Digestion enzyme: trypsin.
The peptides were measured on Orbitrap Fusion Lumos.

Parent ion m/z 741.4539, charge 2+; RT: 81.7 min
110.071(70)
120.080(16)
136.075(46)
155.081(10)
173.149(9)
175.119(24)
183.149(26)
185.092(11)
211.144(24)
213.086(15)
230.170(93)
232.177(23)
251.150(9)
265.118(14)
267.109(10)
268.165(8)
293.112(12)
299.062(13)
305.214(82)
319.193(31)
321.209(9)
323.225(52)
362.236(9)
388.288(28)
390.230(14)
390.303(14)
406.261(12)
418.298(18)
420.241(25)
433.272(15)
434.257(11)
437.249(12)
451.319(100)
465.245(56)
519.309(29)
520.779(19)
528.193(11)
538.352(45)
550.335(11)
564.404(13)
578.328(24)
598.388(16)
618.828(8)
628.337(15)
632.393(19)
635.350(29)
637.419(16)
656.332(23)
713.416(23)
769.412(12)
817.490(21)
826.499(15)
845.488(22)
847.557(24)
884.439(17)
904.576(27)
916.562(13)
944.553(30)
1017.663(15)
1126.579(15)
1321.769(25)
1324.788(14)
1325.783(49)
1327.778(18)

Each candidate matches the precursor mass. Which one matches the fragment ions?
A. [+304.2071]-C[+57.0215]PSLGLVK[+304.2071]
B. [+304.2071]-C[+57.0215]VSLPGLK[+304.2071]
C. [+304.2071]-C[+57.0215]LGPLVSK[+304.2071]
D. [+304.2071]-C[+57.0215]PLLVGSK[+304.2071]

[+304.2071]-C[+57.0215]LGPLVSK[+304.2071], candidate C.

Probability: 0.99
Peaks accounted for: 268.165 = int. LGP; 305.214 = whole tag; 437.249 = a1; 451.319 = y1; 465.245 = b1; 538.352 = y2; 550.335 = a2; 578.328 = b2; 635.350 = b3; 637.419 = y3; 817.490 = a5; 845.488 = b5; 847.557 = y5; 904.576 = y6; 916.562 = a6; 944.553 = b6; 1017.663 = y7